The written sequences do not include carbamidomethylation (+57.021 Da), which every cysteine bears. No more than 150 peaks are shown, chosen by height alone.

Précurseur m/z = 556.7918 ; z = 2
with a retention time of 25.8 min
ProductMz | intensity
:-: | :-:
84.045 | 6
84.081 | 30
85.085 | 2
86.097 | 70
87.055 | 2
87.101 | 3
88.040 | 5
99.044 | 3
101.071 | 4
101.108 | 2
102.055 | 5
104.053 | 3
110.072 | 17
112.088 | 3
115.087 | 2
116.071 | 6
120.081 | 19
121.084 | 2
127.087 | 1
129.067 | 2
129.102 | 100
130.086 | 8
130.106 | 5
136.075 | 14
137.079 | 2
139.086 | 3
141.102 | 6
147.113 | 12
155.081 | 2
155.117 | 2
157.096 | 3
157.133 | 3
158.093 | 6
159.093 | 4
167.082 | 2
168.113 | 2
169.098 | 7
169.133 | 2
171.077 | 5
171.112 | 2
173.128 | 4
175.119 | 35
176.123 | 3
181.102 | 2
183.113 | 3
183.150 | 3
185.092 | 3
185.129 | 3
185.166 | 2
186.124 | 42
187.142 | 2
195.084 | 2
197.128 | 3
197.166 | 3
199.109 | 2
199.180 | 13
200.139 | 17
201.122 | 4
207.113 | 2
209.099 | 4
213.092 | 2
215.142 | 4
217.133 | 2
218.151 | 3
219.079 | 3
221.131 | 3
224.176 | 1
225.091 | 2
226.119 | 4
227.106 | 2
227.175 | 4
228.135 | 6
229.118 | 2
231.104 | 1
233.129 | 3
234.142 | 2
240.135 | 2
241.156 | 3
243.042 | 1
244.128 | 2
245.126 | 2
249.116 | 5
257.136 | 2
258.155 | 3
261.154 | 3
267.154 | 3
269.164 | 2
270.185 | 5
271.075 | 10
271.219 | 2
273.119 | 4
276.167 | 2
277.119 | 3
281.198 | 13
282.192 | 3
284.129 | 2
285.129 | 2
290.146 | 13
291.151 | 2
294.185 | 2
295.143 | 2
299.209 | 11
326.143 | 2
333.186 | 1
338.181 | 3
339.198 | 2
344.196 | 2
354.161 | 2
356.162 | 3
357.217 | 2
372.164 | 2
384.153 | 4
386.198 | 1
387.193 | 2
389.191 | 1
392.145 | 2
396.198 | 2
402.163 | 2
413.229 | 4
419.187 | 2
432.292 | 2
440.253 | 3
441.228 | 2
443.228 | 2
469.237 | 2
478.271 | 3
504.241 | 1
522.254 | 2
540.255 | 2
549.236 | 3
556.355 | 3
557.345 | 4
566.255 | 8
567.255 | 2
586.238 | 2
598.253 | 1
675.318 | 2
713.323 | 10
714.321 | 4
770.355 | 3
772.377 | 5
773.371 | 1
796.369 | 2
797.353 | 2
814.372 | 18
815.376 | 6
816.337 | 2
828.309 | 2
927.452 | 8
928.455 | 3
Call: GKITFFEDR (0.99)
Modifications: none | Molecular formula: C51H77N13O15 | Share of listed intensity explained: 43% | Precursor neutral mass: 1111.569 Da | Order taken from the database: G1-K2
Assignments: 86.10 -> Imm-L/I, 186.12 -> b2, 175.12 -> y1, 84.08 -> Imm-K-NH3, 120.08 -> Imm-F, 814.37 -> y6, 290.15 -> y2, 281.20 -> b3-H2O, 299.21 -> b3, 713.32 -> y5, 927.45 -> y7, 566.26 -> y4, 169.10 -> b2-NH3, 84.05 -> Imm-E-H2O, 815.38 -> y6 isotope, 158.09 -> y1-NH3, 102.06 -> Imm-E, 88.04 -> Imm-D, 273.12 -> y2-NH3, 714.32 -> y5 isotope, 112.09 -> Imm-R-NH3, 87.10 -> Imm-L/I isotope, 549.24 -> y4-NH3, 928.46 -> y7 isotope, 176.12 -> y1 isotope, 419.19 -> y3, 567.26 -> y4 isotope, 168.11 -> b2-H2O, 402.16 -> y3-NH3, 85.09 -> Imm-K-NH3 isotope, 392.15 -> int(FED), 797.35 -> y6-NH3, 101.11 -> Imm-K, 796.37 -> y6-H2O, 121.08 -> Imm-F isotope, 291.15 -> y2 isotope

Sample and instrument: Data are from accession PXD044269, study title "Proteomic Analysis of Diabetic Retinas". Sample origin: Mus musculus. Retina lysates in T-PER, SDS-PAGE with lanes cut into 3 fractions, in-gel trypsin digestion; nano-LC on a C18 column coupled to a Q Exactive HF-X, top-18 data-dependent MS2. Conditions of this sample: strain: C57BL/6J; material: retina; extract: global proteome (no glycan enrichment). The peptides come from proteins digested with trypsin. Fragmentation | HCD.